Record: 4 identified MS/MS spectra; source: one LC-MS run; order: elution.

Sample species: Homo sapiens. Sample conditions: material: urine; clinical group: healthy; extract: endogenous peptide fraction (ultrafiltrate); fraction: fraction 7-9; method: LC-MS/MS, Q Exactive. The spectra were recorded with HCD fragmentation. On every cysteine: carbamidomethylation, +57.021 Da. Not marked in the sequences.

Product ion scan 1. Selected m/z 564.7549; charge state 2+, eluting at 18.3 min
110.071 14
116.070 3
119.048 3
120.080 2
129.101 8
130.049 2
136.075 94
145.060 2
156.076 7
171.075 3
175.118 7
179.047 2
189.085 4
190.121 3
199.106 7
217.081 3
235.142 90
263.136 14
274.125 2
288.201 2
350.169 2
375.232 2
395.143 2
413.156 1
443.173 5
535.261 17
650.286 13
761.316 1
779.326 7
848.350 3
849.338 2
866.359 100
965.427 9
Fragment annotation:
- 136.075: immonium Y
- 175.118: y1
- 189.085: SE-CO internal
- 217.081: SE internal
- 235.142: a2
- 263.136: b2
- 288.201: y2
- 350.169: b3
- 375.232: y3
- 535.261: y4
- 650.286: y5
- 761.316: y6-H2O
- 779.326: y6
- 848.350: y7-H2O
- 849.338: y7-NH3
- 866.359: y7
- 965.427: y8
Plausible peptides: {"YVSEDCSIR": "99%"}

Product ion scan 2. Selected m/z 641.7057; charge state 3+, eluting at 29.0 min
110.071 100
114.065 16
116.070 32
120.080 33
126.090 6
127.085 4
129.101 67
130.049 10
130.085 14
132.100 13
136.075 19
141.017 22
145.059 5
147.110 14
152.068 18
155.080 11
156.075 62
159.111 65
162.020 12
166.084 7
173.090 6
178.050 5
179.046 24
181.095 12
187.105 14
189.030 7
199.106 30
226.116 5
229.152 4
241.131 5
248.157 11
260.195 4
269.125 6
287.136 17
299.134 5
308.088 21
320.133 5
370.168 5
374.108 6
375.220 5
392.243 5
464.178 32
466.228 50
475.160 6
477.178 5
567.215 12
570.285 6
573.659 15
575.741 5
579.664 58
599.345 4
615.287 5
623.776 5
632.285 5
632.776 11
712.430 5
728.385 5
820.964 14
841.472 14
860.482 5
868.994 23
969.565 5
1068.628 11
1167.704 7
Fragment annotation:
- 110.071: immonium H
- 116.070: y2-NH3 2+
- 129.101: y1-H2O
- 130.085: y1-NH3
- 147.110: y1
- 159.111: a2
- 187.105: b2
- 248.157: y2
- 370.168: PGSQ internal
- 570.285: PGSQTV internal
- 579.664: y16 3+
- 599.345: y5
- 712.430: y6
- 841.472: y7
- 860.482: y16-NH3 2+
- 868.994: y16 2+
- 969.565: y8
- 1068.628: y9
- 1167.704: y10
Plausible peptides: {"SVPGSQTVVVKEITIHTK": "99%"}

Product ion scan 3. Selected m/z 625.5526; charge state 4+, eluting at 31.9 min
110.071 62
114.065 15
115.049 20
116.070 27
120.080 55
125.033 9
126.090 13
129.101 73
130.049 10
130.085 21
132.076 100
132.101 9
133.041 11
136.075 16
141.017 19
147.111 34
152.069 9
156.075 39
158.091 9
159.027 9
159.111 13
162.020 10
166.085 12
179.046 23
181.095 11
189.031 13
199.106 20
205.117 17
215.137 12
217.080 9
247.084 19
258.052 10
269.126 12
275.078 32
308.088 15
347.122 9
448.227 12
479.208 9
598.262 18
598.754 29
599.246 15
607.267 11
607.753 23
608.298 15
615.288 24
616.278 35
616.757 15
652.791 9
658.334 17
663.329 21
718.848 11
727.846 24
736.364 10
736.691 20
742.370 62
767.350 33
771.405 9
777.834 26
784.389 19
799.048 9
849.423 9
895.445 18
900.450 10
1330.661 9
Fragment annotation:
- 120.080: immonium F
- 129.101: y1-H2O
- 130.085: y1-NH3
- 133.041: immonium C(cam)
- 147.111: y1
- 247.084: a2
- 258.052: b2-NH3
- 275.078: b2
- 448.227: y7 2+
- 663.329: y11 2+
- 718.848: y12-H2O 2+
- 727.846: y12 2+
- 742.370: y18 3+
- 767.350: y6
- 771.405: PRFQEL internal
- 784.389: y13 2+
- 895.445: y7
Plausible peptides: {"NCPRFQELESETLKSEEFQK": "90%"}

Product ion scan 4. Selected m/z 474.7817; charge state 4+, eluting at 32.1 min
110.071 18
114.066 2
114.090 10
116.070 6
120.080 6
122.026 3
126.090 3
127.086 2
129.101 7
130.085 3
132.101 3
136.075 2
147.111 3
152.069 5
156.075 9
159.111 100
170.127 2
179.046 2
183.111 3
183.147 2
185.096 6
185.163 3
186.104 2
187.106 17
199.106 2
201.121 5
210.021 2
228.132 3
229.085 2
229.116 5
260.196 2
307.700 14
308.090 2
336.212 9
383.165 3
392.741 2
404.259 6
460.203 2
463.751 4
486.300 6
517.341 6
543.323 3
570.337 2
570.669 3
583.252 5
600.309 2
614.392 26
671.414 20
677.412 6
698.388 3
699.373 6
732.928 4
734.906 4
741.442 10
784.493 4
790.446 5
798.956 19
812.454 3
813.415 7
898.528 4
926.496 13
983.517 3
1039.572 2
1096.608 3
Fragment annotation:
- 129.101: y1-H2O
- 130.085: y1-NH3
- 147.111: y1
- 159.111: a2
- 187.106: b2
- 201.121: ID-CO internal
- 228.132: LN internal
- 229.116: ID internal
- 307.700: y5 2+
- 336.212: y6 2+
- 404.259: y3
- 517.341: y4
- 570.669: y15 3+
- 614.392: y5
- 671.414: y6
- 677.412: y12 2+
- 732.928: y13-NH3 2+
- 741.442: y13 2+
- 784.493: y7
- 790.446: y14-NH3 2+
- 798.956: y14 2+
Plausible peptides: {"SVIDQSRVLNLGPITRK": "99%"}